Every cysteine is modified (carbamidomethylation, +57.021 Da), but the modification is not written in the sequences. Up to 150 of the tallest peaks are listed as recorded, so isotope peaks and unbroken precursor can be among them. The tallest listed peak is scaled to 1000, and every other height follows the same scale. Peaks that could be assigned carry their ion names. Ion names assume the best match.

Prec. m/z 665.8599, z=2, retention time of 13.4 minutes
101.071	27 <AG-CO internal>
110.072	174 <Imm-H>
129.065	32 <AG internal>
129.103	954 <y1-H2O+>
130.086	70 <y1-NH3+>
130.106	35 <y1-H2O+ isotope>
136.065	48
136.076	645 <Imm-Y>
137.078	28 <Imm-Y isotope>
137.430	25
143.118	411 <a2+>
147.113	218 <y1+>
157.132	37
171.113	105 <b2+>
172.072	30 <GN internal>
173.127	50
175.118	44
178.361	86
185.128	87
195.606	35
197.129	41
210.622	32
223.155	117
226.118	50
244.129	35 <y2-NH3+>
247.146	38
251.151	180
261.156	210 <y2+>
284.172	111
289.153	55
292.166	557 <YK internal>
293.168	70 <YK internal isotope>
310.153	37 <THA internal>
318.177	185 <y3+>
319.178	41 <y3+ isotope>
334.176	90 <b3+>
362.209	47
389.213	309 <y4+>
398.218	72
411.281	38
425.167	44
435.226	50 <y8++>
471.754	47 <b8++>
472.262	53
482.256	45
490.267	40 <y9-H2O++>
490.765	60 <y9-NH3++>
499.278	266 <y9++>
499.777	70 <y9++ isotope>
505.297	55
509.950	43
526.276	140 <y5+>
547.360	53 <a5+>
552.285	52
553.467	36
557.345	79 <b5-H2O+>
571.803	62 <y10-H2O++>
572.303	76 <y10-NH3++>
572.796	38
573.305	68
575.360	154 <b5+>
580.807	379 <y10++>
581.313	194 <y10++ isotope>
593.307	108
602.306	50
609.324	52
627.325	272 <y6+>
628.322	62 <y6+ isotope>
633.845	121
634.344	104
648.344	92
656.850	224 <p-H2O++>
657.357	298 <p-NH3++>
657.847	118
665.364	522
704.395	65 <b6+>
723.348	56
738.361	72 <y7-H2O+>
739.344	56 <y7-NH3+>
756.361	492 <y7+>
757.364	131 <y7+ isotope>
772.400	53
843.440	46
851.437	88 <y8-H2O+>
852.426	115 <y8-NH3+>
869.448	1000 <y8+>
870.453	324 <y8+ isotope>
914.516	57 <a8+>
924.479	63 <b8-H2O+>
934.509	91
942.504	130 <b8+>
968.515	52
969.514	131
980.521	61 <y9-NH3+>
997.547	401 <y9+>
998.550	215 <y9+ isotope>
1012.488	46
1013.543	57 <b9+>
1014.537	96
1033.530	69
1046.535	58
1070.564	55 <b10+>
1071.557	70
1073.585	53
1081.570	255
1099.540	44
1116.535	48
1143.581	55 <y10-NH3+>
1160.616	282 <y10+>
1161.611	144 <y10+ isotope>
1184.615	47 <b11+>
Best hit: GIYKLETHAGNK
Match probability: 99%
Formula: C59H95N17O18; Mass error: +0.9 ppm; Matched intensity: 73%; Bonds covered: 10 of 11; Protein: Pyruvate dehydrogenase E1 component (VC_2414, Q9KPF4); Neutral mass: 1329.705 Da; Order not shown by the fragments: G1-I2

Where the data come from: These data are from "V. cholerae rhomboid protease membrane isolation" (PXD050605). Sample origin: Vibrio cholerae O1 biovar El Tor str. N16961. Cells lysed by French Press, membranes pelleted by ultracentrifugation, SDS-PAGE gel cut into 10 bands, in-gel trypsin digestion, nanoLC-MS/MS on Orbitrap Fusion Lumos, data-dependent acquisition. Sample details: strain: N16961; material: membrane fraction; fraction: gel band 10. Digestion of the proteins employed trypsin. The mass spectrometer used for acquisition was Orbitrap Fusion Lumos.